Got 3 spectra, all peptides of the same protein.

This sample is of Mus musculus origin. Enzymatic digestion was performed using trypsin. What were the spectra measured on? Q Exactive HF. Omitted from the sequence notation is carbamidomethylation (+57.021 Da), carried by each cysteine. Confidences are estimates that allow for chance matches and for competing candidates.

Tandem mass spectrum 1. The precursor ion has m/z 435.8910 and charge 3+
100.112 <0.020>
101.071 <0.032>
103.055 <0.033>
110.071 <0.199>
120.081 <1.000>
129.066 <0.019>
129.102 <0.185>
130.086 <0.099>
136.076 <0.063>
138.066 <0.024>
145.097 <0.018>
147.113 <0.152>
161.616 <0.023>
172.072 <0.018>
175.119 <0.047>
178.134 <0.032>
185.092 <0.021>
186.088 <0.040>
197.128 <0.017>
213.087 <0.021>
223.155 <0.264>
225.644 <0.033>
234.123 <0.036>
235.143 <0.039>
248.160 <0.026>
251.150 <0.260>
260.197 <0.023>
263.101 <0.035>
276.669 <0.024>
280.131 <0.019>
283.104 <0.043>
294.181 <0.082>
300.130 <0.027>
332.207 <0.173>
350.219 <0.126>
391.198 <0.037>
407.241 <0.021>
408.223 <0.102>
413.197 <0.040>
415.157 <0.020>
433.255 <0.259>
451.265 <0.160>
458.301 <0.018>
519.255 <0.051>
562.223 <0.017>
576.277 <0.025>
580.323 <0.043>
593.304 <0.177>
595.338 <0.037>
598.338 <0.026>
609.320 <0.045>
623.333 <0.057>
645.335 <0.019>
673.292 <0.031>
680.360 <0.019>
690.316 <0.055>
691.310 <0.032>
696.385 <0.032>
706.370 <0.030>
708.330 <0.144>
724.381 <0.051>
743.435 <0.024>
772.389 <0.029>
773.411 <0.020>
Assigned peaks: 101.071 = immonium Q, 110.071 = immonium H, 120.081 = immonium F, 129.102 = y1-H2O, 130.086 = y1-NH3, 147.113 = y1, 186.088 = GQ internal, 223.155 = a2, 251.150 = b2, 263.101 = FD internal, 294.181 = y2, 300.130 = GQN internal, 332.207 = b3-H2O, 350.219 = b3, 391.198 = y3-NH3, 408.223 = y3, 415.157 = DGQN internal, 433.255 = b4-H2O, 451.265 = b4, 519.255 = y4-NH3, 576.277 = y5-NH3, 580.323 = b5-H2O, 593.304 = y5, 598.338 = b5, 690.316 = y6-H2O, 691.310 = y6-NH3, 708.330 = y6
Interpretation: HIVTFDGQNFK
Conf.: confident

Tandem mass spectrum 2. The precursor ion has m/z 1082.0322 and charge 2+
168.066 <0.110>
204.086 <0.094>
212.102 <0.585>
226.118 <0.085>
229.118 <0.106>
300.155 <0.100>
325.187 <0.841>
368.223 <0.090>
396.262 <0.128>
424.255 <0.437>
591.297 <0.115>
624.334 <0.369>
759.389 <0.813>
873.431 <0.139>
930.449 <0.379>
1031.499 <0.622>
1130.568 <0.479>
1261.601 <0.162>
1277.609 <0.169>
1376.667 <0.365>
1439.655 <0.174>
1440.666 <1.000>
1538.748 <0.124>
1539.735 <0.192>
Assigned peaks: 212.102 = PN internal, 229.118 = b2, 300.155 = b3, 325.187 = PNL internal, 424.255 = PNLV internal, 591.297 = y5, 624.334 = b6, 759.389 = y7, 873.431 = y8, 930.449 = y9, 1031.499 = y10, 1130.568 = y11, 1277.609 = y12, 1376.667 = y13-CH4SO, 1440.666 = y13, 1539.735 = y14
Interpretation: VEAPNLVYM[Oxidation]VTGNPASDEIK
Conf.: confident

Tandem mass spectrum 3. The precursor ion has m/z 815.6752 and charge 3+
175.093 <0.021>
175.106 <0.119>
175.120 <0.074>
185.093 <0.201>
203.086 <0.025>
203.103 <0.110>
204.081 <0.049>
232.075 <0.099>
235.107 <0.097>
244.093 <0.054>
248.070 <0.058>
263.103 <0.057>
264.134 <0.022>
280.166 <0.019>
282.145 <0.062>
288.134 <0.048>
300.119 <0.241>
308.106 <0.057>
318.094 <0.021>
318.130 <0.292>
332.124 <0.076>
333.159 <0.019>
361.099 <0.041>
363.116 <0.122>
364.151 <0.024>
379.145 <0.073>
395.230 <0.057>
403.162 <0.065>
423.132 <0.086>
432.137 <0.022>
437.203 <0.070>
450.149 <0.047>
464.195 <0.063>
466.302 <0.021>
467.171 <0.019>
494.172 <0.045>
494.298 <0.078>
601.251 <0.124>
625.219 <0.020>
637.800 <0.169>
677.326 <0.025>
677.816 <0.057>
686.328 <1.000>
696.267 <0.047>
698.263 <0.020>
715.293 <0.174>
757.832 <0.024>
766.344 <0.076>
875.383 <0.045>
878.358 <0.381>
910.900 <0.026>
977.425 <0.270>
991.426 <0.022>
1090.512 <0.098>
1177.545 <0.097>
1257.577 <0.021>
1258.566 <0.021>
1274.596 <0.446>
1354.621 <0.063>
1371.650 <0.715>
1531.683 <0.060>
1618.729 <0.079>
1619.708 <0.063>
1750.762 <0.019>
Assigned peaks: 175.106 = a2, 175.120 = y1, 185.093 = b2-H2O, 203.086 = AM internal, 203.103 = b2, 204.081 = CA-CO internal, 232.075 = CA internal, 235.107 = DF-CO internal, 248.070 = SC internal, 263.103 = DF internal, 264.134 = PPS-H2O internal, 282.145 = PPS internal, 300.119 = b3-H2O, 308.106 = FC internal, 318.130 = b3, 363.116 = CAM internal, 364.151 = TDF internal, 379.145 = FCA internal, 395.230 = PPSL internal, 423.132 = DFC internal, 450.149 = CAMS internal, 464.195 = y3, 494.172 = DFCA internal, 494.298 = PPSLV internal, 601.251 = y4, 637.800 = y10^2, 677.326 = y11-H2O^2, 677.816 = y11-NH3^2, 686.328 = y11^2, 696.267 = b6, 698.263 = y5-NH3, 715.293 = y5, 757.832 = y12-NH3^2, 766.344 = y12^2, 875.383 = y14^2, 878.358 = y6, 910.900 = y15^2, 977.425 = y7, 991.426 = b17^2, 1090.512 = y8, 1177.545 = y9, 1257.577 = y10-NH3, 1274.596 = y10, 1354.621 = y11-NH3, 1371.650 = y11, 1531.683 = y12
Interpretation: TTDFCAMSCPPSLVYNHCER
Conf.: confident

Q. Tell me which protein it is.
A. von Willebrand factor (Vwf, Q8CIZ8).